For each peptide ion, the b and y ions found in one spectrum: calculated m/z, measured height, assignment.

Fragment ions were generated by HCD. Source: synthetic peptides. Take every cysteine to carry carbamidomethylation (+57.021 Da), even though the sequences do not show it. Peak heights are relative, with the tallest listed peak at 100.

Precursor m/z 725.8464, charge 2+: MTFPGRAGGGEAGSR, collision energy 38
175.119	100	y1+
233.095	60	b2+
319.172	5	y3+
390.210	85	y4+
459.231	10	y10++
519.252	10	y5+
536.268	60	y12++
609.802	20	y13++
633.295	10	y7+
660.326	10	y14++
690.317	55	y8+
761.354	75	y9+
875.419	10	b9+
932.441	20	b10+
1061.483	40	b11+
1189.542	10	b13+
1276.574	10	b14+

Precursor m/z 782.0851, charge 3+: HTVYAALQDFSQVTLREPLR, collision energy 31
175.119	22	y1+
239.114	85	b2+
338.182	14	b3+
385.256	18	y3+
501.246	6	b4+
572.283	6	b5+
643.320	9	b6+
673.383	42	y11++
794.926	12	y13++
851.468	31	y14++
886.986	39	y15++
922.505	41	y16++
1004.037	93	y17++
1053.571	100	y18++
1104.095	59	y19++

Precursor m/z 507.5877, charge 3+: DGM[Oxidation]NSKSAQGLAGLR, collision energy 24
173.056	4	b2+
175.119	4	y1+
208.634	3	y4++
265.176	7	y5++
288.203	3	y2+
293.687	4	y6++
320.091	12	b3+
345.224	41	y3+
357.716	7	y7++
368.650	2	b7++
393.235	1	y8++
404.169	6	b8++
416.262	100	y4+
434.134	4	b4+
468.198	12	b9++
496.709	16	b10++
500.799	10	y10++
521.166	5	b5+
529.346	18	y5+
544.315	19	y11++
553.251	7	b11++
586.367	99	y6+
588.769	2	b12++
601.336	61	y12++
674.854	8	y13++
714.426	17	y7+
736.293	6	b7+
785.463	3	y8+
807.330	15	b8+
872.495	5	y9+
935.389	4	b9+
992.410	14	b10+

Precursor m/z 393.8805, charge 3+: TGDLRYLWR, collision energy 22
159.076	6	b2+
175.119	3	y1+
274.103	2	b3+
361.198	3	y2+
397.227	2	y5++
453.769	43	y6++
511.283	37	y7++
539.793	100	y8++
637.346	1	y4+

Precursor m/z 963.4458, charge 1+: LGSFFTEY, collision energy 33
171.113	30	b2+
182.081	20	y1+
258.145	100	b3+
311.124	35	y2+
405.213	52	b4+
412.171	19	y3+
552.282	20	b5+
559.240	27	y4+
653.329	31	b6+
782.372	34	b7+

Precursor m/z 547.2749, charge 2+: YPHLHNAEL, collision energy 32
132.102	44	y1+
261.123	29	b2+
324.666	10	b5++
381.688	100	b6++
398.182	19	b3+
417.206	84	b7++
465.743	19	y8++
481.728	33	b8++
511.266	9	b4+
583.283	24	y5+
648.325	22	b5+
696.367	10	y6+
762.368	12	b6+
833.405	44	b7+
930.479	21	y8+
962.448	18	b8+

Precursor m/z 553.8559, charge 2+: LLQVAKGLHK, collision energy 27
147.113	26	y1+
227.175	44	b2+
284.172	16	y2+
355.234	54	b3+
397.256	2	y3+
440.772	100	y8++
454.277	29	y4+
480.803	25	b9++
497.314	65	y9++
525.340	10	b5+
582.372	21	y5+
653.409	65	y6+
710.456	2	b7+
752.478	63	y7+
823.540	13	b8+
880.536	57	y8+
960.599	23	b9+
993.620	3	y9+

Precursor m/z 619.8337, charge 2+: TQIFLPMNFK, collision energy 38
147.113	9	y1+
230.114	100	b2+
294.181	9	y2+
318.662	1	y5++
343.198	14	b3+
375.204	7	y6++
408.224	26	y3+
539.265	9	y4+
636.317	84	y5+
749.401	15	y6+
896.470	11	y7+
1009.554	6	y8+